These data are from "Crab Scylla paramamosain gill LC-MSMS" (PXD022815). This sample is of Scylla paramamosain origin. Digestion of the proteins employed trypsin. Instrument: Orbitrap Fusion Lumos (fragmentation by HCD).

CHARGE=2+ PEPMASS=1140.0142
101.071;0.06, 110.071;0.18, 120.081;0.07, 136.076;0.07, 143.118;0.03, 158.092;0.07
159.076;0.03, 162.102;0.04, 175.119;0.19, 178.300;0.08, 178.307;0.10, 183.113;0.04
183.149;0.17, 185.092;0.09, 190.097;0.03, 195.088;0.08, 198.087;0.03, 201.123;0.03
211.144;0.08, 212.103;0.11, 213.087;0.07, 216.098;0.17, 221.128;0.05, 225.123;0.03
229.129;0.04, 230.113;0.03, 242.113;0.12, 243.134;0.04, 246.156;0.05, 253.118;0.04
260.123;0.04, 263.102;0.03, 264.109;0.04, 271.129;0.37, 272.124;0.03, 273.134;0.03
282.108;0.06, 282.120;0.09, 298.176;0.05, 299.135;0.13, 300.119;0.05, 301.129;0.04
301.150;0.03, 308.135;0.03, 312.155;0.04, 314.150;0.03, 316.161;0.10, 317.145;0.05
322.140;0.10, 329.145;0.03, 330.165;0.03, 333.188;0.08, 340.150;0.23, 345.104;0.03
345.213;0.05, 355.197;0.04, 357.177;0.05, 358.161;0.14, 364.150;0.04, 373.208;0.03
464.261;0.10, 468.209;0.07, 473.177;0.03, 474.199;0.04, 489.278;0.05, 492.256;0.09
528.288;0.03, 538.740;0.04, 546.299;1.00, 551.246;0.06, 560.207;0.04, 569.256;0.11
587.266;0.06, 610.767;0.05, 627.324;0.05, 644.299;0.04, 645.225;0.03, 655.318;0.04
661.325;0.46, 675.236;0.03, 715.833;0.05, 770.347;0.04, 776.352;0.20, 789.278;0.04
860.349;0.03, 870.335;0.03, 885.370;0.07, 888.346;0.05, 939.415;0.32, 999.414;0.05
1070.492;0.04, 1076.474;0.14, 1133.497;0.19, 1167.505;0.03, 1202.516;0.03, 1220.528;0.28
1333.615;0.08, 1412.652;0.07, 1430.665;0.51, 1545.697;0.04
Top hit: [Formyl]-ELSQTFDPLSGHYDDGGVSAR
Probability correct: 90%
Formula: C97H143N27O37
Error: +0.0 ppm
Explained intensity: 81%
Stretches of unproven order: E1-L2, Q4-T5, G17-V18
Matched peaks: {"immonium Q": 101.071, "immonium H": 110.071, "immonium F": 120.081, "immonium Y": 136.076, "y1-NH3": 158.092, "int(SA)": 159.076, "y1": 175.119, "int(LS-H2O)": 183.113, "int(PL-CO)": 183.149, "int(DP-CO)": 185.092, "int(GH)": 195.088, "int(SQ-H2O)": 198.087, "int(LS)": 201.123, "int(PL)": 211.144, "int(QT-H2O)": 212.103, "int(DP)": 213.087, "int(SQ)": 216.098, "y2-NH3": 229.129, "int(QT)": 230.113, "a2": 243.134, "y2": 246.156, "b2-H2O": 253.118, "int(FD)": 263.102, "int(SGH-H2O)": 264.109, "b2": 271.129, "int(HY-CO)": 273.134, "int(SGH)": 282.120, "int(PLS)": 298.176, "int(SQT-H2O)": 299.135, "int(HY)": 301.129, "int(GGVS)": 301.150, "y3-NH3": 316.161, "int(SQT)": 317.145, "int(DGGV)": 329.145, "a3": 330.165, "y3": 333.188, "b3-H2O": 340.150, "int(DDGG)": 345.104, "int(PLSG)": 355.197, "b3": 358.161, "int(TFD)": 364.150, "b4-H2O": 468.209, "int(GHYD)": 473.177, "y5": 489.278, "int(PLSGH)": 492.256, "y6-H2O": 528.288, "y10 2+": 538.740, "y6": 546.299, "b5-H2O": 569.256, "b5": 587.266, "y12 2+": 610.767, "y7-NH3": 644.299, "int(PLSGHY)": 655.318, "y7": 661.325, "y14 2+": 715.833, "y8": 776.352, "y9": 939.415, "y10": 1076.474, "y11": 1133.497, "y12-H2O": 1202.516, "y12": 1220.528, "y13": 1333.615, "y14-H2O": 1412.652, "y14": 1430.665, "y15": 1545.697}